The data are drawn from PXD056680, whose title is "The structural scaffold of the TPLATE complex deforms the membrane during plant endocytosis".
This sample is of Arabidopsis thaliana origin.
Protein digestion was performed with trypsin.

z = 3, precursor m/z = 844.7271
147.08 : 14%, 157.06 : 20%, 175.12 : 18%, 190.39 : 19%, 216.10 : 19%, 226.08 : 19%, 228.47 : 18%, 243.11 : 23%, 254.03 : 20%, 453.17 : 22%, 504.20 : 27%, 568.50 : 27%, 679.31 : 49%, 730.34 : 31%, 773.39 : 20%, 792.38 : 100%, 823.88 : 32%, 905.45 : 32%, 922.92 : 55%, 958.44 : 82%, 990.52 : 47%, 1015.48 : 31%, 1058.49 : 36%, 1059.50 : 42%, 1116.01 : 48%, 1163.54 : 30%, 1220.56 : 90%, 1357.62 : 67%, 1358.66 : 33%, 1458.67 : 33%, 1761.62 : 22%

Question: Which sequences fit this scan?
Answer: SSQNSLAAEWTHGEELPNWYGR [secure]

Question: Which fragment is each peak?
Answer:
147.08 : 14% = a(2), 157.06 : 20% = b(2)-H2O, 175.12 : 18% = y(1), 190.39 : 19% = none, 216.10 : 19% = internal SQ, 226.08 : 19% = none, 228.47 : 18% = none, 243.11 : 23% = internal QN, 254.03 : 20% = none, 453.17 : 22% = internal HGEE, 504.20 : 27% = b(5), 568.50 : 27% = none, 679.31 : 49% = y(11)++, 730.34 : 31% = none, 773.39 : 20% = none, 792.38 : 100% = y(6), 823.88 : 32% = none, 905.45 : 32% = y(7), 922.92 : 55% = y(15)++, 958.44 : 82% = y(16)++, 990.52 : 47% = none, 1015.48 : 31% = none, 1058.49 : 36% = y(18)++, 1059.50 : 42% = none, 1116.01 : 48% = none, 1163.54 : 30% = y(9), 1220.56 : 90% = y(10), 1357.62 : 67% = y(11), 1358.66 : 33% = none, 1458.67 : 33% = y(12), 1761.62 : 22% = none